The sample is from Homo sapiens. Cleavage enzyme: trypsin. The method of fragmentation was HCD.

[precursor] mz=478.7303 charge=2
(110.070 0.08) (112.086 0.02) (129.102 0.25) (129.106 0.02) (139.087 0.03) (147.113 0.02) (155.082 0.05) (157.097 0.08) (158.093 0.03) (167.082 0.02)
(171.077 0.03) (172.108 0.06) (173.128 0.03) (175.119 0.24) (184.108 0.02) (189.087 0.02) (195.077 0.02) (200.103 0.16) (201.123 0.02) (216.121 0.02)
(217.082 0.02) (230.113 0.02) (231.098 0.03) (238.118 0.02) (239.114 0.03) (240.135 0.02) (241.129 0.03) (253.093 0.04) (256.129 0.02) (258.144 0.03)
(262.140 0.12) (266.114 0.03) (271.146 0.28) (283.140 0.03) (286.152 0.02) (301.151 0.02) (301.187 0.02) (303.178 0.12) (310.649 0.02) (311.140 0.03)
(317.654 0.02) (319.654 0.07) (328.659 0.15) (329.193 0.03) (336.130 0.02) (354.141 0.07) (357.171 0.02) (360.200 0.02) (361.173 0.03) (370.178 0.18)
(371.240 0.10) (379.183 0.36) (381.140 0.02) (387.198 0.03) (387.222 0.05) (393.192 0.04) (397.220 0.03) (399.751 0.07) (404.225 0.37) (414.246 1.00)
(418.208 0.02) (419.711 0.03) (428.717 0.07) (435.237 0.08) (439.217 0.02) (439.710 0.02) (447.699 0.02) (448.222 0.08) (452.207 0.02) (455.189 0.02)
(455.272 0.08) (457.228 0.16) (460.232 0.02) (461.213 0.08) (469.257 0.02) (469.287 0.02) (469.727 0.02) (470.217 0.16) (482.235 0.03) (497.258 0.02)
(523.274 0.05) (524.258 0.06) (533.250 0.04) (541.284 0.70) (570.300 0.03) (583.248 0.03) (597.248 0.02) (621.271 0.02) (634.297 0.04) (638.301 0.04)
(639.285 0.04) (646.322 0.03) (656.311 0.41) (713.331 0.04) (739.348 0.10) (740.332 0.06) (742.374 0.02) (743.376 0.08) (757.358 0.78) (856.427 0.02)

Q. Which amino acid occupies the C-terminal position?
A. It is arginine (R).

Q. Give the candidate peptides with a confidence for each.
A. {"[Carbamyl]-GVTDHTQR": "99%"}

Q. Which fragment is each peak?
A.
  110.070 imm. H
  112.086 imm. R-NH3
  158.093 y1-NH3
  172.108 a2
  173.128 internal VT-CO
  175.119 y1
  189.087 internal TD-CO
  200.103 b2
  201.123 internal VT
  217.082 internal TD
  230.113 internal TQ
  239.114 internal HT
  253.093 internal DH
  262.140 y4-H2O^2
  271.146 y4^2
  283.140 b3-H2O
  286.152 y2-NH3
  301.151 b3
  303.178 y2
  319.654 y5-H2O^2
  328.659 y5^2
  336.130 internal TDH-H2O
  354.141 internal TDH
  370.178 y6-H2O^2
  379.183 y6^2
  387.198 y3-NH3
  404.225 y3
  419.711 y7-H2O^2
  428.717 y7^2
  455.189 internal TDHT
  469.727 prec-H2O^2
  470.217 prec-NH3^2
  523.274 y4-H2O
  524.258 y4-NH3
  541.284 y4
  638.301 y5-H2O
  639.285 y5-NH3
  656.311 y5
  739.348 y6-H2O
  740.332 y6-NH3
  757.358 y6
  856.427 y7